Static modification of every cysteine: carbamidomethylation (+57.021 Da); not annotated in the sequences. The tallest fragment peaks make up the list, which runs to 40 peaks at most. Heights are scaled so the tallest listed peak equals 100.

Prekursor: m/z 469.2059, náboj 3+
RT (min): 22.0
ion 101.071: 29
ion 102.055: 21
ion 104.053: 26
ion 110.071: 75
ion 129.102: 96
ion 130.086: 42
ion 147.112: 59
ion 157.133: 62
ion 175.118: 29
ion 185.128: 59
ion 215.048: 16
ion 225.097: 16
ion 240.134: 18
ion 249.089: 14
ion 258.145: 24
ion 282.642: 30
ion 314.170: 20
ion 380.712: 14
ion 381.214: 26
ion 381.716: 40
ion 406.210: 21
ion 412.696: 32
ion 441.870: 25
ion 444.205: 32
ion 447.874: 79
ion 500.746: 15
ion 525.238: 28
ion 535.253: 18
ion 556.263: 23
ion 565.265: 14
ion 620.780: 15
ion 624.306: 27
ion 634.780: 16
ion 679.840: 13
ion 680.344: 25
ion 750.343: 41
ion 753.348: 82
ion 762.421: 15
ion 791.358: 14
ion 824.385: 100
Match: M[Oxidation]EELHSQEMQK, almost certain
Monoisotopic mass: 1404.6014 Da; Precursor mass error: -3.9 ppm; Explained intensity: 48%; Cleavages seen: 7 of 10; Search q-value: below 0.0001; Protein match: Splicing factor, proline- and glutamine-rich (Sfpq, Q8VIJ6); Organism: Mus musculus; Neutral mass: 1404.596 Da; Order taken from the database: M1-E2, S6-Q7, M9-Q10
Marked peaks: immonium Q (101.07); immonium E (102.06); immonium M (104.05); immonium H (110.07); y1-H2O (129.10); y1-NH3 (130.09); y1 (147.11); a2 (249.09); y2-NH3 (258.15); y3 (406.21); y7^2 (444.21); p-CH4SO^3 (447.87); y8^2 (500.75); y4 (535.25); y9-H2O^2 (556.26); y9^2 (565.27); y10-H2O^2 (620.78); y6 (750.34)

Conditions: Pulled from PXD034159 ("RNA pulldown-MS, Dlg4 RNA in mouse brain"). The biological material was derived from Mus musculus. Experimental condition: material: brain lysate; extract: RNA pulldown eluate (biotin elution). The protein sample was treated with trypsin for digestion. The instrument was Q Exactive HF.